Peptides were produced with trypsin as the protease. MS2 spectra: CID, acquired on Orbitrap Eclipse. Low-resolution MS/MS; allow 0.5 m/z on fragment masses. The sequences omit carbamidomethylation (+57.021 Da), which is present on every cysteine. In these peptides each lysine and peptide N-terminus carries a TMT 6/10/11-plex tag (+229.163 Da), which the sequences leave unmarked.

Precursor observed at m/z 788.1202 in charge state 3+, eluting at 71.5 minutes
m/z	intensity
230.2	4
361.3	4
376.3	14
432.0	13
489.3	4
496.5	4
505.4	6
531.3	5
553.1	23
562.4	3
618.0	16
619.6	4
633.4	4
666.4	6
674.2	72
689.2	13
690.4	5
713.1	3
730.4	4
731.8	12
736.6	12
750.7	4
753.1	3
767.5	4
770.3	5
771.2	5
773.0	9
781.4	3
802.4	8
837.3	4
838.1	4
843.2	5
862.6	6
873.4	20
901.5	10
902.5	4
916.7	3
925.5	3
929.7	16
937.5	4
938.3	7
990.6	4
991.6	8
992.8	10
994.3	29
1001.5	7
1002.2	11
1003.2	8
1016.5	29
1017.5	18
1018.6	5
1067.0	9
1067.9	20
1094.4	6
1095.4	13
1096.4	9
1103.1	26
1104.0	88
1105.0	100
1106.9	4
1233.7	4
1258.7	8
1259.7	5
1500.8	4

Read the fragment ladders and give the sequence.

The uncharged mass of the precursor at m/z 788.1202 (3+) is 2361.339 Da.

y series (read from the C-terminus; start 19.018, water plus a proton):
y1 376.3: +357.3 = K(+229.16)
y2 505.4: +129.1 = E
y3 862.6: +357.2 = K(+229.16)
y4 991.6: +129.0 = E
y5 1105.0: +113.4 = L/I
y6 1233.7: +128.7 = E
From the last y ion up to MH+: 1128.6 = a gap that this step does not resolve

b fragments, read from the N-terminus, starting with one proton (1.007):
b1 361.3: +360.3 = M with the terminal +229.16
b2 489.3: +128.0 = Q
b4 689.2: +199.9 = maybe A + E, or L/I + S, or T + V; order not shown
b5 802.4: +113.2 = L/I
b6 901.5: +99.1 = V
b7 1016.5: +115.0 = D
b9 1258.7: +242.2 = maybe E + L/I, or N + Q; order not shown
b11 1500.8: +242.1 = maybe E + L/I, or N + Q; order not shown
Mass difference, last b ion to MH+ minus H2O: 843.5 = a gap that this step does not resolve

From b 1016.5, y 1233.7 and the neutral mass: 113.2 = L/I

That gives MQ[199.9]LVDLELEKEK; these steps do not settle the rest. I and L are not distinguished.

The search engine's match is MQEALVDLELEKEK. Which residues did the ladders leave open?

- EA: calculated 200.080, observed 199.9
The whole peptide comes to 2361.343 Da, against 2361.339 measured.

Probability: 0.99
Explained peaks:
  361.3 b1
  376.3 y1
  432.0 y3^2+
  489.3 b2
  496.5 y4^2+
  505.4 y2
  674.2 y7^2+
  689.2 b4
  690.4 b4 M+1
  731.8 y8^2+
  802.4 b5
  862.6 y3
  873.4 y11^2+ or a6
  901.5 b6
  902.5 b6 M+1
  929.7 b12^2+
  937.5 y12^2+
  991.6 y4
  992.8 y13-18^2+
  994.3 b13^2+
  1001.5 y13^2+
  1016.5 b7
  1017.5 b7 M+1
  1105.0 y5
  1233.7 y6
  1258.7 b9
  1259.7 b9 M+1
  1500.8 b11